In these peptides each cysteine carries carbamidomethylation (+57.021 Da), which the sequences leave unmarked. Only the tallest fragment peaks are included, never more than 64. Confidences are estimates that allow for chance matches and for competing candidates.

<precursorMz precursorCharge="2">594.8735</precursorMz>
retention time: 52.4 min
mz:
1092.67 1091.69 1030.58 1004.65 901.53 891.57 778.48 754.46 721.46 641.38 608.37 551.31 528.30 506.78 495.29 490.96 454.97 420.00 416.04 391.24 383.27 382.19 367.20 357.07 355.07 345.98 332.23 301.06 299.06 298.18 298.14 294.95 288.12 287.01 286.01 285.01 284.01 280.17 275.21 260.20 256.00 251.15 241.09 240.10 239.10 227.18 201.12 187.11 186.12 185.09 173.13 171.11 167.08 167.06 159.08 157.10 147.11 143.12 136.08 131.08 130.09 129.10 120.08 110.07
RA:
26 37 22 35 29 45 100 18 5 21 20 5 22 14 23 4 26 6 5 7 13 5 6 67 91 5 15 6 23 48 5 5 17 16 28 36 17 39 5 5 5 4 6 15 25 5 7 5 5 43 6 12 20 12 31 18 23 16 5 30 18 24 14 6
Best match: PSLLGILYGKK (0.99)
Molecular formula: C57H97N13O14
Mass error: +3.9 ppm
Matched intensity: 41%
Species: Homo sapiens
Observed mass: 1187.732 Da
What each peak is: 129.10 y1-18, 130.09 y1-17, 136.08 imm. Y, 147.11 y1, 157.10 a2, 167.08 b2-18, 185.09 b2, 275.21 y2, 280.17 b3-18, 298.18 b3, 332.23 y3, 495.29 y4, 608.37 y5, 721.46 y6, 778.48 y7, 891.57 y8, 1004.65 y9, 1091.69 y10

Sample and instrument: The biological material was derived from Homo sapiens. Frag. method: HCD.